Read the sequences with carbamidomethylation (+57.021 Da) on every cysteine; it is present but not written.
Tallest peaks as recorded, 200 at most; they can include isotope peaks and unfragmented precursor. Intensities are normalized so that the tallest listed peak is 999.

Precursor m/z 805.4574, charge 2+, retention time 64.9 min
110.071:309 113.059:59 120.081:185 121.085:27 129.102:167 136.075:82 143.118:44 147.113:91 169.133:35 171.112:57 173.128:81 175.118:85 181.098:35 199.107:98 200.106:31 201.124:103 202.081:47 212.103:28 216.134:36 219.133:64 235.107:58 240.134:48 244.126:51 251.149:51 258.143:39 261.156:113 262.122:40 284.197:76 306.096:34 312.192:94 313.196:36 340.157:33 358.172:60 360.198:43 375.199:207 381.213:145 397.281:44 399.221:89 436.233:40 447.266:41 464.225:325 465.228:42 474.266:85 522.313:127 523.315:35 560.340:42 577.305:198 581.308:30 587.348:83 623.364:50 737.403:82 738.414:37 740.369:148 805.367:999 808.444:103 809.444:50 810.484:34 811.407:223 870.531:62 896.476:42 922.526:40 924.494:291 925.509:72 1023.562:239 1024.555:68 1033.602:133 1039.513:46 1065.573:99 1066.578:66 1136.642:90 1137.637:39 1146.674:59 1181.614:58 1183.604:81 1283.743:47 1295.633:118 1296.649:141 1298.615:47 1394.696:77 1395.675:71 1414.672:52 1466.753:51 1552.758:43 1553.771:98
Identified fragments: {"147.113": "y1+ +K", "261.156": "y2+ +N", "375.199": "y3+ +N", "474.266": "y4+ +V", "587.348": "y5+ +L", "870.531": "y8+ +ALV", "1033.602": "y9+ +Y", "1146.674": "y10+ +L", "1283.743": "y11+ +H", "199.107": "b2+ +(fo)-GL", "464.225": "b4+ +QH", "577.305": "b5+ +L", "740.369": "b6+ +Y", "811.407": "b7+ +A", "924.494": "b8+ +L", "1023.562": "b9+ +V", "1136.642": "b10+ +L", "129.102": "y1-H2O+", "244.126": "y2-NH3+", "358.172": "y3-NH3+", "181.098": "b2-H2O+", "171.112": "a2+", "436.233": "a4+", "235.107": "int YA", "251.149": "int HL", "284.197": "int ALV", "397.281": "int ALVL", "110.071": "Imm-H", "136.075": "Imm-Y", "465.228": "b4+ M+1", "1137.637": "b10+ M+1"}
ID: (fo)-GLQHLYALVLVNNK - likely, 80%
Neutral mass: 1608.900 Da

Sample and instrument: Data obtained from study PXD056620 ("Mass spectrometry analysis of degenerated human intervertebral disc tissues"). The sample was prepared from Homo sapiens. Recorded for this sample: material: intervertebral disc; clinical group: degenerative disc disease. Proteins were subjected to digestion with trypsin. Fragmentation: HCD; instrument: Q Exactive HF.